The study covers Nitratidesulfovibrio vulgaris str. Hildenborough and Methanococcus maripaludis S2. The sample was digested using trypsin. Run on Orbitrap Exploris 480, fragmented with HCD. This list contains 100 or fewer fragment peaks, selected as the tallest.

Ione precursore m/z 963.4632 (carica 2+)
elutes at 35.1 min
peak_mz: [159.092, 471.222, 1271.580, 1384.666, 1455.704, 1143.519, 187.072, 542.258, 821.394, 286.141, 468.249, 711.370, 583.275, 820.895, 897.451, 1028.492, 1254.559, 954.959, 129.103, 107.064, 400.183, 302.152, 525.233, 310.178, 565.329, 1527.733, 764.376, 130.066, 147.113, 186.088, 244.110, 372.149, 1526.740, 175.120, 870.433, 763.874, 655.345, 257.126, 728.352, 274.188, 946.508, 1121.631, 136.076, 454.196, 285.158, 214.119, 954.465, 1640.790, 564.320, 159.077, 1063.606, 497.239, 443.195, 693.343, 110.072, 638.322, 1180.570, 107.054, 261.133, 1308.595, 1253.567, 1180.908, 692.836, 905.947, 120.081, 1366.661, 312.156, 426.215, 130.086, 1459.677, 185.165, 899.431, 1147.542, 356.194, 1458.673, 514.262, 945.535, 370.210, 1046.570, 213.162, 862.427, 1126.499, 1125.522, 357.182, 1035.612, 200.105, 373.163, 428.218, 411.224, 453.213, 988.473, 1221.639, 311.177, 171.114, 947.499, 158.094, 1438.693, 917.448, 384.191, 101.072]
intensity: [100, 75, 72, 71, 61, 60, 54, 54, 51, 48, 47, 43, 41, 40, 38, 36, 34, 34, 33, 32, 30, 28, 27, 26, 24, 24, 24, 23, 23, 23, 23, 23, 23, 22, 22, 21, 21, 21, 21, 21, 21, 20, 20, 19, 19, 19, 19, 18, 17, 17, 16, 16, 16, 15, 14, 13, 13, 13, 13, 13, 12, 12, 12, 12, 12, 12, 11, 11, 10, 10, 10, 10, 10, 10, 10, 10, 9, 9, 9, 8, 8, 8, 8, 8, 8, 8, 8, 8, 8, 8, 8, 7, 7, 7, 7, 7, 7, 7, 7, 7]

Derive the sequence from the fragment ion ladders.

The neutral mass is 1924.912 Da for the 2+ precursor at m/z 963.4632.

y series, read from the C-terminus, beginning at water plus a proton (19.018):
y1 147.113: +128.095 = K
y2 310.178: +163.065 = Y
y3 411.224: +101.046 = T
y4 468.249: +57.025 = G
y5 583.275: +115.026 = D
y6 711.370: +128.095 = K
y7 897.451: +186.081 = W
y8 1028.492: +131.041 = M
y9 1143.519: +115.027 = D
y10 1271.580: +128.061 = Q
y11 1384.666: +113.086 = L/I
y12 1455.704: +71.038 = A
y13 1526.740: +71.036 = A
y14 1640.790: +114.050 = N
Subtract the last y ion from the whole peptide (MH+): 285.13 = possibly E + R, or V + W

Stepping through the b ions from the N-terminus, beginning from a proton (1.007):
b ion 187.072: +186.065 = possibly W, or A + D, or E + G
b ion 286.141: +99.069 = V
b ion 400.183: +114.042 = N
b ion 471.222: +71.039 = A
b ion 542.258: +71.036 = A
b ion 655.345: +113.087 = L/I
b ion 1458.673: +803.328 = residues left unassigned

Partial sequence: (186.065 Da)VNAALQDMWKDGTYK. L stands for leucine or isoleucine, which have the same mass.

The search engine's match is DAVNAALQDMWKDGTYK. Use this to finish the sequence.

The gap of 186.065 is DA, calculated 186.064.
Peptide mass: 1924.899 Da (calculated).

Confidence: very strong
Peak labels: y1 (147.11), y2 (310.18), y3 (411.22), y4 (468.25), y5 (583.28), y6 (711.37), y7 (897.45), y8 (1028.49), y9 (1143.52), y10 (1271.58), y11 (1384.67), y11 2+ (692.84), y12 (1455.70), y12 2+ (728.35), y13 (1526.74), y13 2+ (763.87), y14 (1640.79), y14 2+ (820.90), y15 2+ (870.43), y16 2+ (905.95), b2 (187.07), b3 (286.14), b4 (400.18), b5 (471.22), b6 (542.26), b7 (655.35), b13 (1458.67), y1-H2O (129.10), y1-NH3 (130.09), y9-NH3 (1126.50), y10-H2O (1253.57), y10-NH3 (1254.56), y11-H2O (1366.66), b5-H2O (453.21), b5-NH3 (454.20), b6-NH3 (525.23), b7-NH3 (638.32), a2 (159.08), a6 (514.26), prec-H2O 2+ (954.47), internal NA-CO (158.09), internal AV (171.11), internal NA (186.09), internal VN (214.12), internal NAA (257.13), internal AVN (285.16), internal AVNA (356.19), internal NAAL (370.21), internal ALQD (428.22), imm Q (101.07), imm Y (136.08), imm W (159.09), y11 2+ isotope (693.34), y13 2+ isotope (764.38), y14 2+ isotope (821.39), prec-H2O 2+ isotope (954.96), b13 isotope (1459.68), y13 isotope (1527.73)